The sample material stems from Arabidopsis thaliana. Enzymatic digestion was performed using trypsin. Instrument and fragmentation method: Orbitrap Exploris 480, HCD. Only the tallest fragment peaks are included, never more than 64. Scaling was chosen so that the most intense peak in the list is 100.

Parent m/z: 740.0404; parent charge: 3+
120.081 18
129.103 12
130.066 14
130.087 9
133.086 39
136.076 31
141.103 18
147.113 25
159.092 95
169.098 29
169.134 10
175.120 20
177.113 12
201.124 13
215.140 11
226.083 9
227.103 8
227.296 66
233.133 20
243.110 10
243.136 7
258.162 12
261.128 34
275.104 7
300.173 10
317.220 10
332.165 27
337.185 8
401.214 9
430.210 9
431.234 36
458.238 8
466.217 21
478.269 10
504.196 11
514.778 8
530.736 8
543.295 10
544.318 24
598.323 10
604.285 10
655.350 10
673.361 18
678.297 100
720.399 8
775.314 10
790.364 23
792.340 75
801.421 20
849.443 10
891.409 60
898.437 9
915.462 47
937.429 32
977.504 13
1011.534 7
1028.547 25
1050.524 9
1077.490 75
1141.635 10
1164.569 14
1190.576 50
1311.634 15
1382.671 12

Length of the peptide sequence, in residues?
It has 19 residues.

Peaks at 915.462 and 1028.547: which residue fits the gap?
Measured gap 113.085 versus residue mass 113.084: a match to leucine or isoleucine (L/I).

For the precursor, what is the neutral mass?
M = (m/z − 1.00728) × 3 = 2217.099 Da.

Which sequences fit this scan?
* M[+15.9949]LAVLEQNILWVNPDC[+45.9877]GLK [99%]

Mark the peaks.
147.113 is y1 | 317.220 is y3 | 466.217 is y4 | 678.297 is y6 | 792.340 is y7 | 891.409 is y8 | 1077.490 is y9 | 1190.576 is y10 | 261.128 is b2 | 332.165 is b3 | 431.234 is b4 | 544.318 is b5 | 673.361 is b6 | 801.421 is b7 | 915.462 is b8 | 1028.547 is b9 | 1141.635 is b10 | 129.103 is y1-H2O | 130.087 is y1-NH3 | 775.314 is y7-NH3 | 530.736 is y9-NH3++ | 655.350 is b6-H2O | 898.437 is b8-NH3 | 233.133 is a2 | 215.140 is int LE-CO | 243.110 is int QN | 243.136 is int LE | 300.173 is int LW | 159.092 is W immonium